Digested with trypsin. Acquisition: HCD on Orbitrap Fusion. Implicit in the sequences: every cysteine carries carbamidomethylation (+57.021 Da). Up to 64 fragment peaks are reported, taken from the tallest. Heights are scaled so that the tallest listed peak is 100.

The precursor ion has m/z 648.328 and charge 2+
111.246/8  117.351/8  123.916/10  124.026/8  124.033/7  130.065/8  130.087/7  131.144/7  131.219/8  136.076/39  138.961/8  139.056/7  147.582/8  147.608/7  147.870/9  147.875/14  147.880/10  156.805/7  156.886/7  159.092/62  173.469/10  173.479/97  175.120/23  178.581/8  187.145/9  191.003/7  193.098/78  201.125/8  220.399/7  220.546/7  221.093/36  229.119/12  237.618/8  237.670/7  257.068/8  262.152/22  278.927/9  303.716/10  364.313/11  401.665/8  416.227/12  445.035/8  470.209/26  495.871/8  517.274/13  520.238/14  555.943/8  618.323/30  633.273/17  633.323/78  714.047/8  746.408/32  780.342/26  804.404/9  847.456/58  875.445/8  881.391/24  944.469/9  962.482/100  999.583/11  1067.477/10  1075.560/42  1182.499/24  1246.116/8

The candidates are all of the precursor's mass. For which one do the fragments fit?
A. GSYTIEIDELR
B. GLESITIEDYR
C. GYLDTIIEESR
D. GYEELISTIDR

GYLDTIIEESR, option C.

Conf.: 0.99
Annotated peaks: imm(Y) = 136.076 | y1 = 175.120 | a2 = 193.098 | internal-LD-CO = 201.125 | b2 = 221.093 | internal-LD = 229.119 | y2 = 262.152 | y4 = 520.238 | y5 = 633.323 | y6 = 746.408 | y7 = 847.456 | y8-H2O = 944.469 | y8 = 962.482 | y9 = 1075.560